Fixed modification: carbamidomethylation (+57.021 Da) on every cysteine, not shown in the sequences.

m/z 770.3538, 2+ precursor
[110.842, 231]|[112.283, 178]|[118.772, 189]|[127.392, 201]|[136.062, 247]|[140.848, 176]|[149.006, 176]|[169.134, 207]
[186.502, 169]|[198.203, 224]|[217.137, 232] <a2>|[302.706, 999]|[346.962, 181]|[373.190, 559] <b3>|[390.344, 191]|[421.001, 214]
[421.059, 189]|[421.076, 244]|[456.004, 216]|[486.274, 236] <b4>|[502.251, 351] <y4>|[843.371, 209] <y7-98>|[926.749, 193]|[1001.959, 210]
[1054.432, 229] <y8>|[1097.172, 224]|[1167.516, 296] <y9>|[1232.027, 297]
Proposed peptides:
#1 IMQLLEET[+79.9663]PEEK (prob. 0.85)
Mods: phosphorylation on T8; Elemental formula: C63H107N14O26PS; Theoretical neutral mass: 1538.6939 Da; Error: -0.6 ppm; Bond coverage: 3 of 11; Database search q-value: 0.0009; Species: Homo sapiens; Observed mass: 1538.693 Da; Order taken from the database: I1-Q3, L5-T8, P9-K12

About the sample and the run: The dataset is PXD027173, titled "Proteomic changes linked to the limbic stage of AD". Source species: Homo sapiens. The sample: material: brain tissue, CA1 field of hippocampus; clinical group: Alzheimer's disease (Braak stage III-IV); extract: Fe(III)-IMAC phosphopeptide enrichment. Enzyme used for proteolysis: trypsin. Instrument and fragmentation method: Q Exactive HF, HCD.